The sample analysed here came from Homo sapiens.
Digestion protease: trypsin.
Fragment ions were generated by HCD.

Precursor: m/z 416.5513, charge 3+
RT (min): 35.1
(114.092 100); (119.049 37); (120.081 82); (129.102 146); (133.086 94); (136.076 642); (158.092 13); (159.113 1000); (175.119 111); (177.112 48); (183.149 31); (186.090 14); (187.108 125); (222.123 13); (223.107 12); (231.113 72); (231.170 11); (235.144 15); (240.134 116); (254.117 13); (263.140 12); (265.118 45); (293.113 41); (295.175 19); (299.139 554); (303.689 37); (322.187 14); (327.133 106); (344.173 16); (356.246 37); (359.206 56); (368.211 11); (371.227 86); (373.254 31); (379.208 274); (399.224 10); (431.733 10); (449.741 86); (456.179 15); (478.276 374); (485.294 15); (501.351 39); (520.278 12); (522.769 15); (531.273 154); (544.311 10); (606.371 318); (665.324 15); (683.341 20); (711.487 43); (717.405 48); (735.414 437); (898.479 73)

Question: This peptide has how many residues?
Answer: 10 residues long.

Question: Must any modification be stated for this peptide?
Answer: No, there is none to report.

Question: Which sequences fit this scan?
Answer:
1. SVYYEKVGFR, almost certain, 99%

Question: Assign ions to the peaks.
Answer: 175.119 -> y1; 322.187 -> y2; 379.208 -> y3; 478.276 -> y4; 606.371 -> y5; 303.689 -> y5++; 735.414 -> y6; 368.211 -> y6++; 898.479 -> y7; 449.741 -> y7++; 531.273 -> y8++; 187.108 -> b2; 158.092 -> y1-NH3; 295.175 -> y5-NH3++; 717.405 -> y6-H2O; 359.206 -> y6-H2O++; 159.113 -> a2; 235.144 -> internal VY-CO; 263.140 -> internal VY; 265.118 -> internal YE-CO; 293.113 -> internal YE; 299.139 -> internal YY-CO; 327.133 -> internal YY; 456.179 -> internal YYE; 520.278 -> internal YEKV; 120.081 -> Imm-F; 136.076 -> Imm-Y

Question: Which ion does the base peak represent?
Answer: mz=159.113; ion=a2; description=the first 2 residues (SV), charge 1+, minus CO

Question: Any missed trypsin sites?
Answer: The missed-cleavage count is 1, with no cut after K6.

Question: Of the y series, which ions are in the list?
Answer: y1, y2, y3, y4, y5, y6, y7 and y8.

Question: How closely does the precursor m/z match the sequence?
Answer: The theoretical value, m/z 416.5522, yields a relative error of -2.0 ppm.